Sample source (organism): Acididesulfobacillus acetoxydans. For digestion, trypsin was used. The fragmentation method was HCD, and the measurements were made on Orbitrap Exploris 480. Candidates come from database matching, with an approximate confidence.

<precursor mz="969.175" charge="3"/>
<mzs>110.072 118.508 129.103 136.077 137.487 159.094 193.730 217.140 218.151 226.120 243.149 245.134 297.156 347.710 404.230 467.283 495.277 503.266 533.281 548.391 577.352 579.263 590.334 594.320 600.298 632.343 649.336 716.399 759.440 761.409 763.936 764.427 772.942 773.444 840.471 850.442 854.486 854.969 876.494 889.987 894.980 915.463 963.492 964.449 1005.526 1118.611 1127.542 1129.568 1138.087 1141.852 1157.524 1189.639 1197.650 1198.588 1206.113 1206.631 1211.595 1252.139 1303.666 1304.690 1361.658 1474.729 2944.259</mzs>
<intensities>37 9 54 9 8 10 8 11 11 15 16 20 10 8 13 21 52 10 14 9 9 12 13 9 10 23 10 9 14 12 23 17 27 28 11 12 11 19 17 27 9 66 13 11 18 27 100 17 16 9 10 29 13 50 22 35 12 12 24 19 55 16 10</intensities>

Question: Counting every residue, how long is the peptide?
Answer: 26 residues.

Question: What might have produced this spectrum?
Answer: MIIHPGQVELANKLYAPDPADVEWAK
Certainty: secure

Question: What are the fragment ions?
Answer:
ion	m/z
y2 +AK	218.151
y3 +W	404.230
y4 +E	533.281
y5 +V	632.343
y8 +PAD	915.463
y10 +PD	1127.542
y11 +A	1198.588
y12 +Y	1361.658
y13 +L	1474.729
y22++	1206.113
b2 +MI	245.134
b4 +IH	495.277
b8	876.494
b9 +E	1005.526
b9++	503.266
b10 +L	1118.611
b11 +A	1189.639
b12 +N	1303.666
b13++ +K	716.399
b14++ +L	772.942
b15++ +Y	854.486
b16++ +A	889.987
y1-H2O	129.103
b14-H2O++	763.936
b14-NH3++	764.427
a2	217.140
a4	467.283
parent-NH3+++	963.492
immonium H	110.072
immonium Y	136.077
immonium W	159.094
b14++ iso1	773.444